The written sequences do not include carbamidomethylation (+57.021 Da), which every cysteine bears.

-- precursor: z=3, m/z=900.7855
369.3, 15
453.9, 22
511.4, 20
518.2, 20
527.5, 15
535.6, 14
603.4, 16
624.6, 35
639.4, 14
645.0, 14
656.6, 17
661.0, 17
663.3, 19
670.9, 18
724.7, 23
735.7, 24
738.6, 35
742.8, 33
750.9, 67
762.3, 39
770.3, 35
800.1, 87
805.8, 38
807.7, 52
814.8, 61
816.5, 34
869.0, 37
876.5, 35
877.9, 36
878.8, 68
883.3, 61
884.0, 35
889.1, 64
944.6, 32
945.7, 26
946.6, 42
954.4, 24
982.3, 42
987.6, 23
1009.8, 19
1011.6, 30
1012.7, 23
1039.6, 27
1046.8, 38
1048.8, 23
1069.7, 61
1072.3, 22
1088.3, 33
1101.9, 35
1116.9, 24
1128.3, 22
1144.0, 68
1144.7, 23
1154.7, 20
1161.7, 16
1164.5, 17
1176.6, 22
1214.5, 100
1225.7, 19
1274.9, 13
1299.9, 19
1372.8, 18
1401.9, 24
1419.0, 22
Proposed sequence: ICTAYELDGK[Label:13C(6)15N(2)]EITEYPANLDQLK[Label:13C(6)15N(2)], probability 0.99
Mods: a heavy SILAC label on K10 and a heavy SILAC label on K23
Calculated mass: 2699.3335 Da
Error: +0.4 ppm
Intensity explained: 26%
Protein match: Adenylosuccinate synthetase (purA, P65884)
Residues: 342-364
Protein's organism: Staphylococcus aureus
Measured neutral mass: 2699.335 Da
Order taken from the database: I1-C2, T3-A4, E6-E11, T13-E14, D20-K23
Identified fragments:
369.3, 15 (?)
453.9, 22 (y8++)
511.4, 20 (y4)
518.2, 20 (?)
527.5, 15 (?)
535.6, 14 (y9++)
603.4, 16 (?)
624.6, 35 (y5)
639.4, 14 (?)
645.0, 14 (b11++)
656.6, 17 (?)
661.0, 17 (?)
663.3, 19 (?)
670.9, 18 (?)
724.7, 23 (?)
735.7, 24 (?)
738.6, 35 (y6)
742.8, 33 (?)
750.9, 67 (?)
762.3, 39 (?)
770.3, 35 (?)
800.1, 87 (?)
805.8, 38 (?)
807.7, 52 (?)
814.8, 61 (?)
816.5, 34 (b14++)
869.0, 37 (?)
876.5, 35 (?)
877.9, 36 (?)
878.8, 68 (?)
883.3, 61 (?)
884.0, 35 (?)
889.1, 64 (?)
944.6, 32 (?)
945.7, 26 (?)
946.6, 42 (b16++)
954.4, 24 (?)
982.3, 42 (y17++ or b17++)
987.6, 23 (?)
1009.8, 19 (?)
1011.6, 30 (?)
1012.7, 23 (?)
1039.6, 27 (?)
1046.8, 38 (y18++)
1048.8, 23 (?)
1069.7, 61 (y9)
1072.3, 22 (?)
1088.3, 33 (?)
1101.9, 35 (?)
1116.9, 24 (?)
1128.3, 22 (y19++)
1144.0, 68 (?)
1144.7, 23 (?)
1154.7, 20 (?)
1161.7, 16 (?)
1164.5, 17 (?)
1176.6, 22 (?)
1214.5, 100 (y21++)
1225.7, 19 (?)
1274.9, 13 (?)
1299.9, 19 (y11)
1372.8, 18 (?)
1401.9, 24 (b12)
1419.0, 22 (?)

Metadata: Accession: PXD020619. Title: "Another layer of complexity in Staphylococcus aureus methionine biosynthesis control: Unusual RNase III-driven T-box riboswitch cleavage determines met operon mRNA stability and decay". Sample source (organism): Staphylococcus aureus subsp. aureus str. Newman. Sample conditions: strain: Newman; material: cells; medium: chemically defined medium without methionine; treatment: methionine addition after methionine deprivation; dose: 10 mM methionine. Protease used: trypsin. Fragment masses are of low resolution, good to about 0.5 m/z.